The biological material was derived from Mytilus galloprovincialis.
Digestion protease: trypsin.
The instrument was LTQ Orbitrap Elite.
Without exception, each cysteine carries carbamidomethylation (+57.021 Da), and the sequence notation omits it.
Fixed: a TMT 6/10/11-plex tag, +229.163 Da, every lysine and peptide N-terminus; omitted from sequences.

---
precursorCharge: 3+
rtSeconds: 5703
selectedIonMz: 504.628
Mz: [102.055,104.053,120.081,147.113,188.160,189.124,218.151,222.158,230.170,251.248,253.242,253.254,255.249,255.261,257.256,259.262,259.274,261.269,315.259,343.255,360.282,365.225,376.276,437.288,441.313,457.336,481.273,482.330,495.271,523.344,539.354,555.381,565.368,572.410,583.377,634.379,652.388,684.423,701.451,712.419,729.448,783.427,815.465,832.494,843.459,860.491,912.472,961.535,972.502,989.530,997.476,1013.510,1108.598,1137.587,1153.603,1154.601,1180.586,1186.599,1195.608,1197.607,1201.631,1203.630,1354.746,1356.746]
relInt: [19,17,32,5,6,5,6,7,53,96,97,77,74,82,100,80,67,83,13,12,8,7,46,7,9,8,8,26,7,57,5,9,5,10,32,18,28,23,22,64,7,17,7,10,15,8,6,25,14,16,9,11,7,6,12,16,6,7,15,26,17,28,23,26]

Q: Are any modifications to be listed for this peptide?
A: No, nothing to report.

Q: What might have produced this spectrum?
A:
- LRTEMEFK (prob. 0.99)

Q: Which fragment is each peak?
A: 712.419 is b4-NH3, 523.344 is y2, 230.170 is cleaved tag, 376.276 is y1, 583.377 is b3-NH3, 120.081 is imm(F), 652.388 is y3, 482.330 is b2-NH3, 961.535 is a6, 701.451 is a4, 102.055 is imm(E), 634.379 is y3-H2O, 783.427 is y4, 104.053 is imm(M), 989.530 is b6, 843.459 is b5-NH3, 972.502 is b6-NH3, 315.259 is a1, 343.255 is b1, 1013.510 is y6, 572.410 is a3, 832.494 is a5, 860.491 is b5, 365.225 is b4++, 495.271 is b6++, 729.448 is b4, 912.472 is y5

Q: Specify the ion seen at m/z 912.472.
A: m/z 912.472 is y5: the last 5 residues (EMEFK), charge 1+.

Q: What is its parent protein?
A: Vitellinogen open beta-sheet domain-containing protein (MGAL_10B011716, A0A8B6HL13), residues 1225 to 1232; the same sequence is also encoded elsewhere (other genes: 1).